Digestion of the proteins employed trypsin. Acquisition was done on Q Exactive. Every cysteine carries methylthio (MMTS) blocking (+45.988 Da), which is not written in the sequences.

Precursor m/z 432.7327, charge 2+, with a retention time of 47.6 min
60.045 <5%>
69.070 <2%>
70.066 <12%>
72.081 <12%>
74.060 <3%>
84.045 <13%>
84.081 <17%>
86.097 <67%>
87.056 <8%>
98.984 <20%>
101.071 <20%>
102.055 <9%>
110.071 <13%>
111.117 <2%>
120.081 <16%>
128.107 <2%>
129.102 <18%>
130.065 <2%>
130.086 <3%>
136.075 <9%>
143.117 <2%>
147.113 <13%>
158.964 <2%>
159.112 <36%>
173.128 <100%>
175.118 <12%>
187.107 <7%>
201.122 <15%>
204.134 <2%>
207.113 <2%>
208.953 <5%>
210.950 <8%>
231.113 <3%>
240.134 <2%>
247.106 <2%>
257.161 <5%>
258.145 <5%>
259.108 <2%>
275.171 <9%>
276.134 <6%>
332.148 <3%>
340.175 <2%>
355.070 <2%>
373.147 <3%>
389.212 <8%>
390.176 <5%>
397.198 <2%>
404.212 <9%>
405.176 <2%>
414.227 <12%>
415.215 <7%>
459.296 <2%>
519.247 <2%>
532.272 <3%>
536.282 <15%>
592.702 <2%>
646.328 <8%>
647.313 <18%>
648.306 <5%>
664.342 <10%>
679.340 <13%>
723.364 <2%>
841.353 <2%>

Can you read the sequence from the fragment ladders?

The neutral mass of the precursor (m/z 432.7327, 2+) is 863.451 Da.

y ladder, starting at 19.018 for water plus a proton, read from the C-terminus:
y1 147.113: +128.095 = K
y2 275.171: +128.058 = Q
y3 389.212: +114.041 = N
y4 536.282: +147.070 = F
y5 664.342: +128.060 = Q
Between the last y ion and the whole peptide (MH+): 200.12 = possibly L/I + S, or T + V

Partial sequence: [200.12 Da]QFNQK.

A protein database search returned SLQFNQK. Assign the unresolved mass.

The gap of 200.12 is SL, calculated 200.116.
Whole peptide: calculated 863.450 Da, measured 863.451.

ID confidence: confident, 98%
Peak identities: [(173.13, "a2"), (86.10, "imm. L/I"), (101.07, "imm. Q"), (129.10, "y1-H2O"), (647.31, "y5-NH3"), (84.08, "imm. K-NH3"), (120.08, "imm. F"), (536.28, "y4"), (201.12, "b2"), (84.05, "imm. Q-NH3"), (147.11, "y1"), (664.34, "y5"), (275.17, "y2"), (389.21, "y3"), (87.06, "imm. N"), (276.13, "internal QF"), (258.15, "y2-NH3"), (60.05, "a1"), (257.16, "y2-H2O"), (390.18, "internal QFN"), (130.09, "y1-NH3")]